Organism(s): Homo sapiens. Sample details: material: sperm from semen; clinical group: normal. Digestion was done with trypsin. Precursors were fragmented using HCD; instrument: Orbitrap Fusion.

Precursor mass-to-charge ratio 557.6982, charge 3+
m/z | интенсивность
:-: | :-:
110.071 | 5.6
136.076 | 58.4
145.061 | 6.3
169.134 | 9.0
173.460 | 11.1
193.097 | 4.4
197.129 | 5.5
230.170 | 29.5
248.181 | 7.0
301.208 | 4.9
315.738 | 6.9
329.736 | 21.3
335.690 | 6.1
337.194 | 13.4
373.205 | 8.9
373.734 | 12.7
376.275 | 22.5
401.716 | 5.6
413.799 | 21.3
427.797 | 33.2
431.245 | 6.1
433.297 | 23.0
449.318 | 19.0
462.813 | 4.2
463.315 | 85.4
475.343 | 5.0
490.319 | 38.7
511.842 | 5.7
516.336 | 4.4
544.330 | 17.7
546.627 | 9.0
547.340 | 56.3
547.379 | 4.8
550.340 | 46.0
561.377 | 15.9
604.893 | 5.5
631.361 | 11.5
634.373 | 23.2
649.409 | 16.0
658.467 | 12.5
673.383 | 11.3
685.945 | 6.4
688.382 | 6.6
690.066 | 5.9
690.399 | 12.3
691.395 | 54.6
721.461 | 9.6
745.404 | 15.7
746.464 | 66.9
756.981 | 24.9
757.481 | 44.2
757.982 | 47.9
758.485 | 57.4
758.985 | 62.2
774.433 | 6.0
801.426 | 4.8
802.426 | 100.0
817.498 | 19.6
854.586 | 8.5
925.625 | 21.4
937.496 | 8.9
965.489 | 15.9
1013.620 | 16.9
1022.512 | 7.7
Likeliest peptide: [+229.1629]-AK[+229.1629]PVAPVSSK[+229.1629] (prob. 0.99)
PTMs: a TMT 6/10/11-plex tag on the N-terminus, a TMT 6/10/11-plex tag on K2 and a TMT 6/10/11-plex tag on K10
Precursor error: +1.7 ppm
Explained intensity: 27%
Bonds covered: 8 of 9
Protein: Fibrous sheath-interacting protein 2 (FSIP2, Q5CZC0)
Residues: 1557-1566
Species: Homo sapiens
Measured neutral mass: 1670.073 Da
Fragment ions:
mz,ion
230.170,whole tag
301.208,b1
329.736,b2(2+)
373.734,y5(2+)
376.275,y1
427.797,b4(2+)
511.842,b6(2+)
550.340,y3
561.377,b7(2+)
604.893,b8(2+)
649.409,y4
658.467,b2
685.945,y9(2+)
746.464,y5
817.498,y6
854.586,b4
925.625,b5
1013.620,y8